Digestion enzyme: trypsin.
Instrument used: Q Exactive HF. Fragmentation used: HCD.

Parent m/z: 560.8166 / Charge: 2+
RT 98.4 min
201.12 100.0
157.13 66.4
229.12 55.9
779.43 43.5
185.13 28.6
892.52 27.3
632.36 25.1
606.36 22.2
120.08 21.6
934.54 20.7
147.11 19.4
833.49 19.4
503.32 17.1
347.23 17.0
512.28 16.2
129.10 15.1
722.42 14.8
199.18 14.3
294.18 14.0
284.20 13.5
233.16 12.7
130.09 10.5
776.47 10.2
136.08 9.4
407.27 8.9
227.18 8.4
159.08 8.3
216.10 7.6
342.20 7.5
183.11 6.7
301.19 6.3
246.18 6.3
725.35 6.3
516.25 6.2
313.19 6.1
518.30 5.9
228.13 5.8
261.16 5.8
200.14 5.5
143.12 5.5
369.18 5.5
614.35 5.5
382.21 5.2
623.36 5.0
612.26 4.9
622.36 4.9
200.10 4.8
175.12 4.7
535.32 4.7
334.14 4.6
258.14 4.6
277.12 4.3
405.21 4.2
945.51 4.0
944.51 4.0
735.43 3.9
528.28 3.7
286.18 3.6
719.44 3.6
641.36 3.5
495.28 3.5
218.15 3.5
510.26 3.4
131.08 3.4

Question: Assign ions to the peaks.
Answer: y1 at 147.11, y2 at 246.18, y3 at 347.23, y5 at 503.32, y6 at 632.36, y7 at 779.43, y8 at 892.52, b2 at 229.12, b3 at 342.20, y1-H2O at 129.10, y1-NH3 at 130.09, y6-H2O at 614.35, a2 at 201.12, int LL-CO at 199.18, int LL at 227.18, int LF-CO at 233.16, int GVT at 258.14, int LF at 261.16, int FE at 277.12, int FEG at 334.14, F immonium at 120.08

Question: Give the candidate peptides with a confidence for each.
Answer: DLLFEGVTVK
Reliability: 99%
Probable co-eluting peptide: ALTGGIAQLFK/2 at m/z 559.83, with b2 at 185.13, b3 at 286.18, y2 at 294.18, y3 at 407.27, y4 at 535.32, y5 at 606.36, y7 at 776.47, y8 at 833.49, y9 at 934.54